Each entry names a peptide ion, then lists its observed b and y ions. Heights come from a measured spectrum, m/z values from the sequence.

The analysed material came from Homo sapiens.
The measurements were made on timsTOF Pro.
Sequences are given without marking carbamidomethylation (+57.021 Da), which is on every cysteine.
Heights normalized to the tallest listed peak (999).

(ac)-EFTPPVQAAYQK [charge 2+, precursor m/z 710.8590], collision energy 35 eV
275.171(472) [y2];
319.129(678) [b2];
420.177(639) [b3];
438.235(256) [y3];
509.272(472) [y4];
580.309(310) [y5];
708.367(329) [y6];
807.436(287) [y7];
904.489(410) [y8];
1001.541(999) [y9];
1102.589(372) [y10]

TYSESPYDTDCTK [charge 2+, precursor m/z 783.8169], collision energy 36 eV
265.118(999) [b2];
408.191(547) [y3];
568.225(469) [b5];
999.409(487) [y8];
1044.416(582) [b9];
1086.441(443) [y9];
1302.515(851) [y11]

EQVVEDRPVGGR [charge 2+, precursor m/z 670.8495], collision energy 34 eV
258.108(422) [b2];
289.162(493) [y3];
357.177(522) [b3];
388.230(372) [y4];
456.245(176) [b4];
485.283(702) [y5];
585.288(188) [b5];
641.384(339) [y6];
700.315(297) [b6];
756.411(334) [y7];
856.416(999) [b7];
885.454(339) [y8];
984.522(401) [y9];
1052.537(418) [b9];
1083.591(322) [y10];
1109.559(146) [b10];
1166.580(652) [b11]

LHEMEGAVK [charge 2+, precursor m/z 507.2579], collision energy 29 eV
374.240(538) [y4];
511.233(503) [b4];
634.323(551) [y6];
640.276(351) [b5];
697.297(717) [b6];
763.365(999) [y7];
768.334(351) [b7];
867.403(627) [b8];
900.424(448) [y8]

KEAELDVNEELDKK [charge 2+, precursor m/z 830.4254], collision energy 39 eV
329.182(139) [b3];
458.225(801) [b4];
632.361(424) [y5];
686.336(529) [b6];
785.404(343) [b7];
875.447(354) [y7];
974.515(999) [y8];
1089.542(465) [y9];
1202.626(424) [y10];
1385.643(116) [b12];
1402.706(192) [y12]

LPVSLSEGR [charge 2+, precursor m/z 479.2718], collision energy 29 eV
211.144(16) [b2];
232.140(30) [y2];
310.213(18) [b3];
361.183(10) [y3];
397.245(11) [b4];
448.215(109) [y4];
510.329(6) [b5];
561.299(112) [y5];
597.361(7) [b6];
648.331(999) [y6];
726.403(11) [b7];
747.400(360) [y7];
844.452(180) [y8]

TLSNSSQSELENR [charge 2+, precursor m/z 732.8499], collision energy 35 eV
531.289(999) [y4];
660.331(229) [y5];
747.363(552) [y6];
805.369(53) [b8];
875.422(341) [y7];
962.454(317) [y8];
1049.486(394) [y9];
1163.529(259) [y10];
1176.538(200) [b11];
1250.561(388) [y11]

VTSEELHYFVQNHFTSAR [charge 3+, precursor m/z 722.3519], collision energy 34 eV
201.123(166) [b2];
246.156(144) [y2];
288.155(86) [b3];
333.188(87) [y3];
359.685(445) [y6^2+];
398.695(152) [b7^2+];
416.707(168) [y7^2+];
417.198(200) [b4];
434.236(236) [y4];
480.227(216) [b8^2+];
480.736(134) [y8^2+];
530.270(194) [y9^2+];
546.241(105) [b5];
553.761(150) [b9^2+];
581.304(754) [y5];
603.295(162) [b10^2+];
603.804(343) [y10^2+];
659.325(139) [b6];
667.325(109) [b11^2+];
685.336(776) [y11^2+];
718.363(539) [y6];
724.346(262) [b12^2+];
753.865(999) [y12^2+];
792.876(258) [b13^2+];
796.384(223) [b7];
810.408(207) [y13^2+];
832.406(280) [y7];
866.410(252) [b14^2+];
874.929(262) [y14^2+];
916.934(155) [b15^2+];
939.450(270) [y15^2+];
959.447(112) [b8];
960.450(225) [b16^2+];
960.465(264) [y8];
982.966(368) [y16^2+];
995.968(127) [b17^2+];
1033.490(569) [y17^2+];
1059.533(257) [y9];
1106.515(87) [b9];
1205.584(105) [b10];
1206.601(131) [y10];
1333.642(77) [b11];
1369.665(185) [y11];
1447.685(108) [b12];
1506.724(76) [y12]

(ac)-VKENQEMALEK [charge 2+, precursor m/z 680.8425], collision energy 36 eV
389.239(559) [y3];
399.224(276) [b3];
848.418(999) [y7];
901.408(572) [b7];
962.461(480) [y8];
1091.504(473) [y9]

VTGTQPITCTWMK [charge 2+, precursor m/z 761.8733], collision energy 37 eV
359.193(430) [b4];
464.233(316) [y3];
487.251(999) [b5];
565.280(320) [y4];
697.388(320) [b7];
725.311(329) [y5];
798.436(299) [b8];
826.359(257) [y6];
939.443(240) [y7];
1036.495(497) [y8];
1164.554(388) [y9]